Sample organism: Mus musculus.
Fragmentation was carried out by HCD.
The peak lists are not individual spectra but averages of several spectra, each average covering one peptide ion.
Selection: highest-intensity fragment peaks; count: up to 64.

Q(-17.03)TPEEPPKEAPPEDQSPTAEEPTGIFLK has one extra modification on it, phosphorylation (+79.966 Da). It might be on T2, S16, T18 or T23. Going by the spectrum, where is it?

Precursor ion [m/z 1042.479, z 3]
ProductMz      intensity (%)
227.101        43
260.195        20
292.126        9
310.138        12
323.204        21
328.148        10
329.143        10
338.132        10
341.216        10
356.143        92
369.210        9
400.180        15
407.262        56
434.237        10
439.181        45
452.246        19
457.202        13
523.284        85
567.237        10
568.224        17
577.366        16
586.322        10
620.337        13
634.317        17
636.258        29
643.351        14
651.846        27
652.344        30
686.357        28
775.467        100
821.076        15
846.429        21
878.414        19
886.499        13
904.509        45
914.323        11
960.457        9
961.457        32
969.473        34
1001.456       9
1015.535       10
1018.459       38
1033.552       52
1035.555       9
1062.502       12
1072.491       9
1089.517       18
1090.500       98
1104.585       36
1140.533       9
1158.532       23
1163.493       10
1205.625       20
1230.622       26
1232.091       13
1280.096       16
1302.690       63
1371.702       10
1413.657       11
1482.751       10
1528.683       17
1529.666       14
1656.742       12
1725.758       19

S16 fits y12++ at 651.846, y11 at 1205.625 and y12 at 1302.690; the alternative, T18, fails to. It is S16, and not T23, that fits y7 at 775.467, y9 at 1033.552 and y12 at 1302.690. For b4 at 439.181, y18++ at 1018.459 and b10 at 1090.500, S16 gives a match and placement on T2 gives none. The answer is S16, corresponding to Q(-17.03)TPEEPPKEAPPEDQS(+79.97)PTAEEPTGIFLK.

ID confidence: 99%
Marked peaks: PE internal = 227.101, y2 = 260.195, b3-H2O = 292.126, b3 = 310.138, PPK internal = 323.204, TPE internal = 328.148, PEE-H2O internal = 338.132, PEE internal = 356.143, PTGI internal = 369.210, y3 = 407.262, b4 = 439.181, EPPK internal = 452.246, PPKEA internal = 523.284, PPEDQ internal = 567.237, b5 = 568.224, y5 = 577.366, PPKEAP internal = 620.337, y12++ = 651.846, y12++ isotope = 652.344, y13-H3PO4++ = 686.357, y7 = 775.467, y8-H2O = 886.499, y8 = 904.509, y18-H3PO4++ = 969.473, b9-H2O = 1001.456, y9-H2O = 1015.535, y18++ = 1018.459, y9 = 1033.552, a10 = 1062.502, b10-H2O = 1072.491, b10 = 1090.500, y10 = 1104.585, y11 = 1205.625, y23-H3PO4++ = 1230.622, y12 = 1302.690, y13-H3PO4 = 1371.702, b13 = 1413.657, b14 = 1528.683, b14 isotope = 1529.666, b15 = 1656.742, b16-H3PO4 = 1725.758